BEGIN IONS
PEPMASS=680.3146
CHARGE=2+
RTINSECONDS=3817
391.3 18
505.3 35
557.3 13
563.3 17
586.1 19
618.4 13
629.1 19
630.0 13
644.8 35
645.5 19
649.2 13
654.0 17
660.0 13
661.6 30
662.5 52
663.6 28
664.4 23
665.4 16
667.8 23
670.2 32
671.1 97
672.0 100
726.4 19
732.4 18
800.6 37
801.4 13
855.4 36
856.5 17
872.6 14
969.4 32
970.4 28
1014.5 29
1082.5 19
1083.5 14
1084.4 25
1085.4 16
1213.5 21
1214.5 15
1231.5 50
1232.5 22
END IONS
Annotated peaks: 391.3 y3; 563.3 y5; 726.4 y6; 855.4 y7; 1084.4 y9; 1231.5 y10; 505.3 b4; 969.4 b8; 1082.5 b9; 1213.5 b10; 671.1 precursor-H2O++; 856.5 y7 isotope; 1083.5 b9 isotope; 1085.4 y9 isotope; 1232.5 y10 isotope
Top candidate: KFNDEYGDIMK
P(correct): 99%
Mods: none | Monoisotopic mass: 1358.6177 Da | Precursor mass error: -2.2 ppm | Share of listed intensity explained: 41% | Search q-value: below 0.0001 | From protein: Cytochrome P450 10 (CGI_10008972, K1Q0Z9) | Precursor neutral mass: 1358.615 Da | Order not fixed by the main ion series: N3-D4, G7-D8

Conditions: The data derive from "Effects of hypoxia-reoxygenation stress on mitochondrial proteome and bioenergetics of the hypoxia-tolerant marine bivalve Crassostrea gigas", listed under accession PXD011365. Species: Magallana gigas. The sample: material: gill mitochondria; extract: phosphoprotein-enriched mitochondrial proteins. Proteins were digested with trypsin. Fragmentation mode: CID. Low-resolution MS/MS; allow 0.5 m/z on fragment masses.